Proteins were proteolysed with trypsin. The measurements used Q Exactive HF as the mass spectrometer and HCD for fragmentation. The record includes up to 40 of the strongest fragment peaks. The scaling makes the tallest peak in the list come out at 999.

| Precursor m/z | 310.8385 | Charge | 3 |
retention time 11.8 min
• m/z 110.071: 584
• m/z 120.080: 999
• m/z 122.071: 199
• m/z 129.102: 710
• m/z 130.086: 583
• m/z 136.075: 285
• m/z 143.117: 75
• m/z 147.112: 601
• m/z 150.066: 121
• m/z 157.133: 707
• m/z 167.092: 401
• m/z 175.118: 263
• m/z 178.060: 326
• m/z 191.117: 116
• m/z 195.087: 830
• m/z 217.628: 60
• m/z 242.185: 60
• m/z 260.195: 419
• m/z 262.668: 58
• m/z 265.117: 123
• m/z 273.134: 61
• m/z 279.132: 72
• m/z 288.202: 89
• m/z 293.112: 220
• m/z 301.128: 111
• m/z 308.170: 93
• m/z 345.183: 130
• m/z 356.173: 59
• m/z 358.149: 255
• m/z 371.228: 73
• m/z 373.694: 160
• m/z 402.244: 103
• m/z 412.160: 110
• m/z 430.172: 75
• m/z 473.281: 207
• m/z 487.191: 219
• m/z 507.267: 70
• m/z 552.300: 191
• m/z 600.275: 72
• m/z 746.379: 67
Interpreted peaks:
129.102: y(1)-H2O
157.133: a(2)
147.112: y(1)
110.071: Imm-H
130.086: y(1)-NH3
260.195: y(2)
136.075: Imm-Y
358.149: int. GHY
487.191: int. GHYE
552.300: y(4)
373.694: y(6)++
345.183: y(5)++
412.160: int. HYE-H2O
308.170: int. IGH
430.172: int. HYE
371.228: y(3)-H2O
746.379: y(6)
242.185: y(2)-H2O
Sequences that fit:
#1 AIGHYELK (confidence 99%)
Theoretical neutral mass: 929.4971 Da; Precursor mass error: -3.6 ppm; Cleavages seen: 5 of 7; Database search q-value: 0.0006; Neutral mass: 929.494 Da